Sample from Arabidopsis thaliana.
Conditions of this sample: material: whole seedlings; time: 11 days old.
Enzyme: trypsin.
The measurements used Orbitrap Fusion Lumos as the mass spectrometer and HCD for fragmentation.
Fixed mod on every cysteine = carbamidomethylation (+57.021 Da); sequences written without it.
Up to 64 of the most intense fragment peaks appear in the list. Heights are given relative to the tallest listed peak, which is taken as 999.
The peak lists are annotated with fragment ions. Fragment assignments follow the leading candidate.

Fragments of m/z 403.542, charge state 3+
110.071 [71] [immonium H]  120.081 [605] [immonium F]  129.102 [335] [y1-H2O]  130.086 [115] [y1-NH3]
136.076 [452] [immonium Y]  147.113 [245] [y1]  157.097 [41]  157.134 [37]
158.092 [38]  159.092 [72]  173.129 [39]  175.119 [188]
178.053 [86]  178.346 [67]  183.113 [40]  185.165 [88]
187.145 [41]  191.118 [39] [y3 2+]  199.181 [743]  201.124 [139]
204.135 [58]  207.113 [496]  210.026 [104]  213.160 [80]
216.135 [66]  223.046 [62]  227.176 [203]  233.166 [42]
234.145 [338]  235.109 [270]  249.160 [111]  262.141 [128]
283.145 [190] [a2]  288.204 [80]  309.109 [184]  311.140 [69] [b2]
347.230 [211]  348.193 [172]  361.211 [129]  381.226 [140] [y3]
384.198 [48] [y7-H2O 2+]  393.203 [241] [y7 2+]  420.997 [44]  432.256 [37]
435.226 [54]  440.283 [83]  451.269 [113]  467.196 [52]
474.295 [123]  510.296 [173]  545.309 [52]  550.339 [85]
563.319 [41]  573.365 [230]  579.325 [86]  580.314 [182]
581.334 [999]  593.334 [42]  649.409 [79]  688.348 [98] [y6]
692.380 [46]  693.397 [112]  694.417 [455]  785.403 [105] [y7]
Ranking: {"FYLPGSYPHK": 0.50, "anything else": 0.50}
Precursor neutral mass: 1207.604 Da